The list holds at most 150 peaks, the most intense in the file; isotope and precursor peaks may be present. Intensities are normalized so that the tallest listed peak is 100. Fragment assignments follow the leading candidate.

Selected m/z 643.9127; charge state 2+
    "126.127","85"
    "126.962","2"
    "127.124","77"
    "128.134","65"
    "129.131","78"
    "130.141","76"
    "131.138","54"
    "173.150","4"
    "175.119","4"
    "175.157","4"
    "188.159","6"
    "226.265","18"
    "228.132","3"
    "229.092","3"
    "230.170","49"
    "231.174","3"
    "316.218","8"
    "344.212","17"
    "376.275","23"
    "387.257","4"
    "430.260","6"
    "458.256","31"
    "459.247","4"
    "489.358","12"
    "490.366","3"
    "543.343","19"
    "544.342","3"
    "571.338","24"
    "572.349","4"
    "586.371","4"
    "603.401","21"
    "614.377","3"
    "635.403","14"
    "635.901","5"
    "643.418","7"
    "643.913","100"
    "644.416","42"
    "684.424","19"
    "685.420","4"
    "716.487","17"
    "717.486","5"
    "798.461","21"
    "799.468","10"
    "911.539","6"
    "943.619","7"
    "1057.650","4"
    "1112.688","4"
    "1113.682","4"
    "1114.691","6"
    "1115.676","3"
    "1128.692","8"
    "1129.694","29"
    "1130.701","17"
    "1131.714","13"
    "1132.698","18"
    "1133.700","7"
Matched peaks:
376.275: y1 +K[TMT6plex]
489.358: y2 +L
603.401: y3 +N
716.487: y4 +L
943.619: y6 +NI
344.212: b1 +[TMT6plex]-N
458.256: b2 +N
571.338: b3 +I
684.424: b4 +L
798.461: b5 +N
586.371: y3-NH3
316.218: a1
430.260: a2
543.343: a3
635.403: precursor-NH3²⁺
643.913: precursor²⁺
228.132: internal-NI
230.170: intact tag
126.127: tag reporter
127.124: tag reporter
128.134: tag reporter
129.131: tag reporter
130.141: tag reporter
131.138: tag reporter
231.174: intact tag isotope
490.366: y2 isotope
544.342: a3 isotope
635.901: precursor-NH3²⁺ isotope
644.416: precursor²⁺ isotope
717.486: y4 isotope
799.468: b5 isotope
Assignment: [TMT6plex]-NNILNLK[TMT6plex] [firm, 99%]
Modifications: a TMT 6/10/11-plex tag on the N-terminus and a TMT 6/10/11-plex tag on K7
Elemental formula: C52[13C]8H105N13[15N]2O15
Theoretical neutral mass: 1285.8124 Da
Precursor error: -1.2 ppm
Matched intensity: 83%
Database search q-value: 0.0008
Source protein: eIF-2-alpha kinase GCN2 (EIF2AK4, Q9P2K8)
Residues: 1129-1135
Measured neutral mass: 1285.811 Da
Residues the ladder does not order: none

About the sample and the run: In terms of species, the sample is from Homo sapiens. Experimental condition: strain: SaOS-2; material: osteosarcoma cells; tmt mix: MST4 overexpression and empty vector control, three replicates each. The enzyme used for digestion was trypsin. Acquisition: HCD on Orbitrap Fusion.